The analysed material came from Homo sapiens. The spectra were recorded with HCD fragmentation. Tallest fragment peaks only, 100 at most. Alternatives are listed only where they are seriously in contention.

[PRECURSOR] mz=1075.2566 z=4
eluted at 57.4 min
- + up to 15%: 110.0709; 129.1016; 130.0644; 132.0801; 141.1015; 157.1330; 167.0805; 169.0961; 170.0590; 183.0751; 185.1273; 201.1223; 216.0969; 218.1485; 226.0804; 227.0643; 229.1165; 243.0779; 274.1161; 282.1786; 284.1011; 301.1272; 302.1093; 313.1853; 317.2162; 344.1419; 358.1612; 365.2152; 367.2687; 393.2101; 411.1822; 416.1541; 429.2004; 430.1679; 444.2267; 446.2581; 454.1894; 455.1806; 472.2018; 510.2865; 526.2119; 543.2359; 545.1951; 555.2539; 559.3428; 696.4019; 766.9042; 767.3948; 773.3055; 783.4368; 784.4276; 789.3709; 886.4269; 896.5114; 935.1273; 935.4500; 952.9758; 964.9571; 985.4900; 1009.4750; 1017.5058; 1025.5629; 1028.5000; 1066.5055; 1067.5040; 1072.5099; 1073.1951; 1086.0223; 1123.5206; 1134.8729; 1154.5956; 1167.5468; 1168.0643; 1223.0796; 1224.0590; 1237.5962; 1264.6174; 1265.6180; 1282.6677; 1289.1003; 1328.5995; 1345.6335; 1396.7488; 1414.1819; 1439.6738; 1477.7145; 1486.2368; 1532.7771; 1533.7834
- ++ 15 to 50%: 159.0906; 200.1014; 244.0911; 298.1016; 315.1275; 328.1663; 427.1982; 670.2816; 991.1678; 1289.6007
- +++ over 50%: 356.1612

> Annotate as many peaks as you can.
356.1612 [b_3]; 427.1982 [b_4]; 315.1275 [int. AQD]; 328.1663 [a_3]; 670.2816 [b_6]; 244.0911 [int. QD]; 200.1014 [int. AQ]; 991.1678 [y_26^3+]; 1289.6007 [y_22^2+ isotope]; 159.0906 [immonium W]; 169.0961 [int. PA]; 1486.2368 [y_26^2+]; 110.0709 [immonium H]; 555.2539 [b_5]; 282.1786 [int. PAL]; 313.1853 [int. IAQ]; 783.4368 [y_7]; 185.1273 [int. IA]; 1282.6677 [y_11]; 472.2018 [int. QDLD]; 896.5114 [y_8]; 510.2865 [int. PALID]; 302.1093 [int. DW]; 1025.5629 [y_9]; 1086.0223 [y_19^2+]; 1265.6180 [y_11-NH3]; 1289.1003 [y_22^2+]; 545.1951 [int. DWNE]; 201.1223 [y_2-NH3]; 1345.6335 [y_23^2+]; 1477.7145 [y_26-NH3^2+]; 317.2162 [y_3]; 1154.5956 [y_10]; 1223.0796 [y_21-NH3^2+]; 952.9758 [y_17^2+]; 696.4019 [y_6]; 141.1015 [int. PA-CO]; 274.1161 [int. DW-CO]; 301.1272 [int. WN]; 218.1485 [y_2]; 446.2581 [y_4]; 559.3428 [y_5]; 1167.5468 [y_20^2+]; 243.0779 [b_2]; 430.1679 [int. WNE]; 1533.7834 [y_13 isotope]; 1532.7771 [y_13]; 157.1330 [int. IA-CO]; 216.0969 [int. QD-CO]; 129.1016 [y_1-H2O]; 229.1165 [int. DL]; 444.2267 [int. MIAQ]; 416.1541 [int. DWN]; 935.1273 [y_24^3+]; 1017.5058 [y_18^2+]; 766.9042 [y_13^2+]; 344.1419 [int. DLD]

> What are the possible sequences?
  [-17.0265]-QMIAQDLDWNEPALIDQYHEGLSDHIQEELSHLEVAK | high, 99%

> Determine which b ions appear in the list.
b2, b3, b4, b5 and b6.

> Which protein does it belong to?
Retrotransposon-derived protein PEG10 (PEG10, Q86TG7), residues 189 to 225.

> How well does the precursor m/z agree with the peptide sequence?
Referenced to the computed m/z of 1075.2641, the error is -7.0 ppm.